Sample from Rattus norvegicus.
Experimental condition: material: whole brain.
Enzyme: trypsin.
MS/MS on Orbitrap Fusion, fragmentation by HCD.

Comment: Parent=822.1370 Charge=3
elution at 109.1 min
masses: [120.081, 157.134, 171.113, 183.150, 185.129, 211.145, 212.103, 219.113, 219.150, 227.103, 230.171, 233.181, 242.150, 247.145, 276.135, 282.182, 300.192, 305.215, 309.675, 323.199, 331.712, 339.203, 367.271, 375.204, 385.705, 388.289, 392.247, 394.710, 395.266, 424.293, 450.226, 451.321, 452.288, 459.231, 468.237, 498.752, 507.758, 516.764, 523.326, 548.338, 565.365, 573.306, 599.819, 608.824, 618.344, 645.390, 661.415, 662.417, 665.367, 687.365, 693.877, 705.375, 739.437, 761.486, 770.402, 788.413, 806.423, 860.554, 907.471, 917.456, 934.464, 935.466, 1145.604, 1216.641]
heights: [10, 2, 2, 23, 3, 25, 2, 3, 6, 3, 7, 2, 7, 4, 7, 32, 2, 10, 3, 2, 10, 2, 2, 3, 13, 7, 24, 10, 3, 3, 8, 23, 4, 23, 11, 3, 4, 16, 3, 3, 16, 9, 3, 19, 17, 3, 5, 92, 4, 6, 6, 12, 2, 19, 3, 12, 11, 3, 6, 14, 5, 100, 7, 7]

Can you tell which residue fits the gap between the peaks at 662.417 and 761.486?
The gap comes to 99.069. The residue that fits is valine (V), residue mass 99.068.

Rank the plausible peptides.
[TMTpro]-SPESTEPLALGAFVVPNK[TMTpro] (0.99)

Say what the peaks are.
[(451.321, "y_1"), (565.365, "y_2"), (662.417, "y_3"), (331.712, "y_3(2+)"), (761.486, "y_4"), (860.554, "y_5"), (392.247, "b_1"), (618.344, "b_3"), (705.375, "b_4"), (806.423, "b_5"), (935.466, "b_6"), (1145.604, "b_8"), (1216.641, "b_9"), (548.338, "y_2-NH3"), (645.390, "y_3-NH3"), (323.199, "y_3-NH3(2+)"), (687.365, "b_4-H2O"), (788.413, "b_5-H2O"), (917.456, "b_6-H2O"), (907.471, "a_6"), (157.134, "int LA-CO"), (171.113, "int LG"), (183.150, "int PL-CO"), (185.129, "int LA"), (211.145, "int PL"), (212.103, "int PN"), (219.113, "int AF"), (219.150, "int FV-CO"), (227.103, "int PE"), (242.150, "int ALG"), (247.145, "int FV"), (276.135, "int GAF"), (282.182, "int PLA"), (375.204, "int GAFV"), (395.266, "int PLAL"), (452.288, "int PLALG"), (523.326, "int PLALGA"), (120.081, "immonium F"), (305.215, "cleaved tag")]

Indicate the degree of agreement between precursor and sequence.
Referenced to the computed m/z of 822.1363, the error is +0.9 ppm.

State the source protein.
Exo/endonuclease G (Exog, A0ABK0LY75), residues 312 to 329; number of other genes with the same peptide: 1.

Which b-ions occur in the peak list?
b1, b3, b4, b5, b6, b8 and b9.

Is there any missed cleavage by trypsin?
No missed cleavages.